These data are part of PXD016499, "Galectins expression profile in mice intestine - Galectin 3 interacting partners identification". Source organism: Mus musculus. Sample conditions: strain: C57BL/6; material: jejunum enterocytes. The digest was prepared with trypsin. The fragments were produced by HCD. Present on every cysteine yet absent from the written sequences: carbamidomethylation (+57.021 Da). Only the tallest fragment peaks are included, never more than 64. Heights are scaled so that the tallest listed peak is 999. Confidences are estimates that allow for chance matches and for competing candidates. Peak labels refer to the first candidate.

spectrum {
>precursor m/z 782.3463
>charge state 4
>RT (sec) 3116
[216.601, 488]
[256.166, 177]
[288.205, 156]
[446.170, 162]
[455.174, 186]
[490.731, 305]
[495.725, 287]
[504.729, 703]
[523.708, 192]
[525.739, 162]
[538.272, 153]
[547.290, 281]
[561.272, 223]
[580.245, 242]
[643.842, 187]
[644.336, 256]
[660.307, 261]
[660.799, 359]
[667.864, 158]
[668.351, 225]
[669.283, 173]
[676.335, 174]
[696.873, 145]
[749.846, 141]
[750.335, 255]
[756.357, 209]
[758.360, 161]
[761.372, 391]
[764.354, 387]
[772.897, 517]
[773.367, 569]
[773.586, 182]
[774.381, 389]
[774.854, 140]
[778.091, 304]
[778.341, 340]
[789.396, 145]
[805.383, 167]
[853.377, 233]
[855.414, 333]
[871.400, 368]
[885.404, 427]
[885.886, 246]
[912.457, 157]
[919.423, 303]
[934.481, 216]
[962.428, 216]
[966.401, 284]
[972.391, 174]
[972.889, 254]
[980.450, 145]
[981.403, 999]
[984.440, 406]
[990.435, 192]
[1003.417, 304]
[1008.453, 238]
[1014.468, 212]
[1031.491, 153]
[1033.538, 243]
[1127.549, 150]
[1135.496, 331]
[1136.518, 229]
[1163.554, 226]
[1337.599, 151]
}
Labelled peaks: nothing assigned
Proposed peptide: not identified
Measured neutral mass: 3125.356 Da